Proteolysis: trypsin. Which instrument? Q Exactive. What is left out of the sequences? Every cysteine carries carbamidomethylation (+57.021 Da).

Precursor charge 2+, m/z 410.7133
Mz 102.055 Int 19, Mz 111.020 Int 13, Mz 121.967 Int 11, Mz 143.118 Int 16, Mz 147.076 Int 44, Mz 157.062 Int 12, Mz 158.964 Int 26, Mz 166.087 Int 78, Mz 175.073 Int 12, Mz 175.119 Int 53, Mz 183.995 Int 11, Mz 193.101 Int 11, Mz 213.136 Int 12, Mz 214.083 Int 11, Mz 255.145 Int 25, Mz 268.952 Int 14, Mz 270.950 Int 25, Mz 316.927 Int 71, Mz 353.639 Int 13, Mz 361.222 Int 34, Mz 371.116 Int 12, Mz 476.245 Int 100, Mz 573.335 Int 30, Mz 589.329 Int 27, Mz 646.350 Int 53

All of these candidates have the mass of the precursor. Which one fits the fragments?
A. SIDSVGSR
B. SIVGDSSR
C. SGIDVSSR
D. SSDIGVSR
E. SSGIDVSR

Select E (SSGIDVSR).

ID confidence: 0.99
Assignments: 147.076 is a2; 157.062 is b2-H2O; 175.073 is b2; 175.119 is y1; 214.083 is b3-H2O; 361.222 is y3; 476.245 is y4; 589.329 is y5; 646.350 is y6